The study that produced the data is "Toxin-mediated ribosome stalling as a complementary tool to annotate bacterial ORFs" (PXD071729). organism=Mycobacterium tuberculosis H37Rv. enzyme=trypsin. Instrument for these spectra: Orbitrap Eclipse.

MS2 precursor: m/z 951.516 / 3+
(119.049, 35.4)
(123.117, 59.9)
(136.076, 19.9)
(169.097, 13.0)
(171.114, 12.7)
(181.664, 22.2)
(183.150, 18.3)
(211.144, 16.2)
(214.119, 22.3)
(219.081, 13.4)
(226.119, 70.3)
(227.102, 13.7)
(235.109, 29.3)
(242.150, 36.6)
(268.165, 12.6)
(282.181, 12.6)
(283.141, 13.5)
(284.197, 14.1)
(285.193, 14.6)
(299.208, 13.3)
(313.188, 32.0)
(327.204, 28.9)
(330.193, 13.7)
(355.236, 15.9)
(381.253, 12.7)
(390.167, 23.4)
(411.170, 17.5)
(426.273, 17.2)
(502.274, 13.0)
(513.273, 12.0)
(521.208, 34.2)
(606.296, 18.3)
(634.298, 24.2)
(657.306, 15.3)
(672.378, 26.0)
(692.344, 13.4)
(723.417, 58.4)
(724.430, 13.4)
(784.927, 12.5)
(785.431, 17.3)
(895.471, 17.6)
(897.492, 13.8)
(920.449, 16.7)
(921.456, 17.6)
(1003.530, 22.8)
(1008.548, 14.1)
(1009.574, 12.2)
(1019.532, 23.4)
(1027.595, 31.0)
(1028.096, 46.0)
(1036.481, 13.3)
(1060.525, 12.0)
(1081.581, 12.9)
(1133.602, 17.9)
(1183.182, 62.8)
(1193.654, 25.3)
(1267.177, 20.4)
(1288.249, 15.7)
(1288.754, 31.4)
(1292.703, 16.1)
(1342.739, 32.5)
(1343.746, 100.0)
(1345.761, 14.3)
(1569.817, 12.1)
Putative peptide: VAAALPEYMLPAAYVVLDEIPITAHGK
Est. probability: 90%
Modified residues: none; Theoretical neutral mass: 2851.5194 Da; Intensity explained: 17%; Species: Mycobacterium tuberculosis; Residues whose order the peaks leave open: V1-A2, P6-L10, P11-V15, L17-I20, P21-I22, T23-K27
Ion assignments: 723.42 y7; 242.15 b3; 313.19 b4; 1193.65 y11; 136.08 immonium Y; 426.27 b5; 1292.70 y12; 285.19 a4; 897.49 y17++; 171.11 b2; 513.27 y5